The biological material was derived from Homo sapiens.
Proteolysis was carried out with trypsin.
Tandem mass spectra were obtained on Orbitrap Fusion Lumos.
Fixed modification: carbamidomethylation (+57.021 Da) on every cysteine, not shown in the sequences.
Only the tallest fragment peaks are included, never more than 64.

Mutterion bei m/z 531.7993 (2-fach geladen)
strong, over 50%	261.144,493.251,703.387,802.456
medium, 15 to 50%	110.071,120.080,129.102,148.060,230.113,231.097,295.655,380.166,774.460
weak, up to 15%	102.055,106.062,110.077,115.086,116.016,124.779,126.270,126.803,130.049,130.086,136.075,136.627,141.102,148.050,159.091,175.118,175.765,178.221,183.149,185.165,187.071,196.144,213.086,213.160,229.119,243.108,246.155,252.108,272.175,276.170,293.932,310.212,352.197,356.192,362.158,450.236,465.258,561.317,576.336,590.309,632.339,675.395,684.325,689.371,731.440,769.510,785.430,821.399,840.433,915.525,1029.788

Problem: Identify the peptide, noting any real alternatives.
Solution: HNQLPLVIE, firm

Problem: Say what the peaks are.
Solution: 148.060 -> y1 | 261.144 -> y2 | 252.108 -> b2 | 380.166 -> b3 | 493.251 -> b4 | 590.309 -> b5 | 295.655 -> b5^2 | 703.387 -> b6 | 352.197 -> b6^2 | 802.456 -> b7 | 130.049 -> y1-18 | 362.158 -> b3-18 | 785.430 -> b7-17 | 465.258 -> a4 | 675.395 -> a6 | 774.460 -> a7 | 185.165 -> int. LV-28 | 213.160 -> int. LV | 243.108 -> int. NQ | 310.212 -> int. PLV | 356.192 -> int. NQL | 102.055 -> imm. E | 110.071 -> imm. H

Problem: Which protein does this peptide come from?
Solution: Protein disulfide-isomerase (P4HB, P07237), residues 231 to 239.

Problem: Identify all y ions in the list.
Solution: y1 and y2.

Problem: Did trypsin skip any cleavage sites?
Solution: No missed cleavages.